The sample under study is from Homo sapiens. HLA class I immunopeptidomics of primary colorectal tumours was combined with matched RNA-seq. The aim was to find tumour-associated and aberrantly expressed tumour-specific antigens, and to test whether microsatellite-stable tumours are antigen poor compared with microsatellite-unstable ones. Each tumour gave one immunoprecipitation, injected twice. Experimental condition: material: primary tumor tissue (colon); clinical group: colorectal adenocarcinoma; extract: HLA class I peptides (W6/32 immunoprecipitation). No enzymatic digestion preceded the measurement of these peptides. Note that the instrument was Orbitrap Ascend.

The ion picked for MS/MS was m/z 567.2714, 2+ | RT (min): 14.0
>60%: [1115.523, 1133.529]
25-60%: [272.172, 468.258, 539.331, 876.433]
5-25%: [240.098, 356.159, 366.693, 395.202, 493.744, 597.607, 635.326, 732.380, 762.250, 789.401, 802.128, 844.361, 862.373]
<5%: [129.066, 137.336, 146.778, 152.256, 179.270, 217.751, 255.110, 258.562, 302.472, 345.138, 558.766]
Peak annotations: {"y2 +PR": 272.172, "y5 +PHE": 635.326, "y6 +P": 732.380, "y6 2+": 366.693, "y7 +G": 789.401, "y7 2+": 395.202, "y8 +S": 876.433, "b3 +EQS": 345.138, "b8": 862.373, "y9-H2O 2+": 493.744, "b2-H2O": 240.098, "b8-H2O": 844.361, "precursor": 1133.529}
Leading candidate: EQSGPPHEPR
ID confidence: 99%
Mods: none
Elemental formula: C47H72N16O17
Cleavages seen: 5 of 9
Precursor neutral mass: 1132.528 Da